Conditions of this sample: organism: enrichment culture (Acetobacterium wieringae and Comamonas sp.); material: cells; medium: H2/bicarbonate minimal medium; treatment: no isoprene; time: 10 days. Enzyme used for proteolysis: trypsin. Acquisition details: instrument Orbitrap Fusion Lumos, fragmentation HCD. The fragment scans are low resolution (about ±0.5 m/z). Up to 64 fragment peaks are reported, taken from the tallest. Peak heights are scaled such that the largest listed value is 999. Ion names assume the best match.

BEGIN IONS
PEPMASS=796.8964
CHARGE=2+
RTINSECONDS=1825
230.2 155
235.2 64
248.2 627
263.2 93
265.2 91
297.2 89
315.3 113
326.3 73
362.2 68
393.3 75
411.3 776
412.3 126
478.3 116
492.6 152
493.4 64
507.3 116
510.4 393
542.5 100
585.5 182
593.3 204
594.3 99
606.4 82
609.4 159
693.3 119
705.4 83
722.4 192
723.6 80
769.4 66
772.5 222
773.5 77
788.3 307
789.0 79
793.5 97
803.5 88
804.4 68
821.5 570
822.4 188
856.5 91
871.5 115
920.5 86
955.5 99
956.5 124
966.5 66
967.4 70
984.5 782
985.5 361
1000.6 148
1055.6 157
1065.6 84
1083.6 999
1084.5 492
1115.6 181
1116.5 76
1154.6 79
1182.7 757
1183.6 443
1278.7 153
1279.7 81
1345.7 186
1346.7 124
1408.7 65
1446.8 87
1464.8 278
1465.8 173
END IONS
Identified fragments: y2-H2O at 230.2 | y2 at 248.2 | b3-H2O at 297.2 | b3 at 315.3 | y3-H2O at 393.3 | y3 at 411.3 | y3 13C at 412.3 | b4 at 478.3 | y4 at 510.4 | b9 2+ at 542.5 | b5 at 593.3 | b5 13C at 594.3 | y5 at 609.4 | b6-NH3 at 705.4 | b6 at 722.4 | y6 at 772.5 | y6 13C at 773.5 | precursor-H2O 2+ at 788.3 | a7 at 793.5 | b7-H2O at 803.5 | b7 at 821.5 | b7 13C at 822.4 | y7 at 871.5 | a8 at 956.5 | b8-H2O at 966.5 | b8-NH3 at 967.4 | b8 at 984.5 | b8 13C at 985.5 | y8 at 1000.6 | a9 at 1055.6 | b9-H2O at 1065.6 | b9 at 1083.6 | b9 13C at 1084.5 | y9 at 1115.6 | y9 13C at 1116.5 | a10 at 1154.6 | b10 at 1182.7 | b10 13C at 1183.6 | y10 at 1278.7 | y10 13C at 1279.7 | b11 at 1345.7 | b11 13C at 1346.7 | b12 at 1446.8 | y12 at 1464.8 | y12 13C at 1465.8
Peptide call: KGEYDEVYVVYTK - 0.99
Mods: none | Precursor error: +0.8 ppm | Explained intensity: 86% | Backbone bonds with an ion: 11 of 12 | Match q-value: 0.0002